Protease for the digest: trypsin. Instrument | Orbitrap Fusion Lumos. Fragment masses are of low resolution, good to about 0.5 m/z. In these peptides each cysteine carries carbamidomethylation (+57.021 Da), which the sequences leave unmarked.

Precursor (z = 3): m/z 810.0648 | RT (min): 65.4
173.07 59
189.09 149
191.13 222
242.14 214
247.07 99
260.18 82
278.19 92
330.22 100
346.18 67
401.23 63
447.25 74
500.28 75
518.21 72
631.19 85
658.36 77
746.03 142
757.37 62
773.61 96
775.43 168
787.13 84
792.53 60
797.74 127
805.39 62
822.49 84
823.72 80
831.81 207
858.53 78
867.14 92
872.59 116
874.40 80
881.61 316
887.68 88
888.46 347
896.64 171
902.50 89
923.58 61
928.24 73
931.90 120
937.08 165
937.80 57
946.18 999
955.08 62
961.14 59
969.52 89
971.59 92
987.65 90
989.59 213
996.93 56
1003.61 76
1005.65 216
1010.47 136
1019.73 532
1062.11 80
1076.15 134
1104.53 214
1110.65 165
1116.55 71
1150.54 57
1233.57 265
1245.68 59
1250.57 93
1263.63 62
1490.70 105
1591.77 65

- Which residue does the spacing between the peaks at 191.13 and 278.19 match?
  Spacing 87.06 -> serine (S), residue mass 87.03.

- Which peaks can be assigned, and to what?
  173.07 (y2-H2O), 191.13 (y2), 247.07 (b2), 278.19 (y3), 346.18 (b3), 447.25 (b4), 500.28 (b5-H2O), 518.21 (b5), 631.19 (b17^3+), 746.03 (b13^2+), 757.37 (b7-H2O), 775.43 (b7), 831.81 (b15^2+), 872.59 (b16-H2O^2+), 881.61 (b16^2+), 888.46 (b8), 937.08 (b17-H2O^2+), 946.18 (b17^2+), 989.59 (b9), 1010.47 (b18-H2O^2+), 1019.73 (b18^2+), 1076.15 (b19^2+), 1104.53 (b10), 1110.65 (b20-H2O^2+), 1233.57 (b11), 1490.70 (b13), 1591.77 (b14)

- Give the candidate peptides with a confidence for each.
  MDVTAKELTDEKETAVEFLSTA
Match confidence: 0.99
Other candidates: n/a